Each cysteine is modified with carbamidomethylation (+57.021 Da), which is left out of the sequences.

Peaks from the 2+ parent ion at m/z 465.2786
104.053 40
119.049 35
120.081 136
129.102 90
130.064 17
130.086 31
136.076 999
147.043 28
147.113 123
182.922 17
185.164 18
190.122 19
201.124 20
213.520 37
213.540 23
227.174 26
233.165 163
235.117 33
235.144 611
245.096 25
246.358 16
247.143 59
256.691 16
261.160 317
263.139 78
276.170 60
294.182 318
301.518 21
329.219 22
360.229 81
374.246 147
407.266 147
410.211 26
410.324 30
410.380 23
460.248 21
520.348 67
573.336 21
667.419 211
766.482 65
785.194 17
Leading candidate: YVFLLFK (prob. 0.50); alternatively YVFIIFK (prob. 0.50)
The sequence fits with Ile and with Leu.
Precursor neutral mass: 928.543 Da
Ions assigned under the best match: {"120.08": "immonium F", "129.10": "y1-H2O", "130.09": "y1-NH3", "136.08": "immonium Y", "147.11": "y1", "227.17": "int(LL)", "233.17": "int(FL-CO)", "235.14": "a2", "247.14": "int(VF)", "261.16": "int(FL)", "263.14": "b2", "276.17": "y2-H2O", "294.18": "y2", "360.23": "int(VFL)", "374.25": "int(FLL)", "407.27": "y3", "410.21": "b3", "520.35": "y4", "667.42": "y5", "766.48": "y6"}

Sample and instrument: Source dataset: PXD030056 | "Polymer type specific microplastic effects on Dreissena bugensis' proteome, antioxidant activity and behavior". Sample: Dreissena rostriformis bugensis. Conditions of this sample: material: digestive gland. Protease used: trypsin. Acquired on Q Exactive HF-X.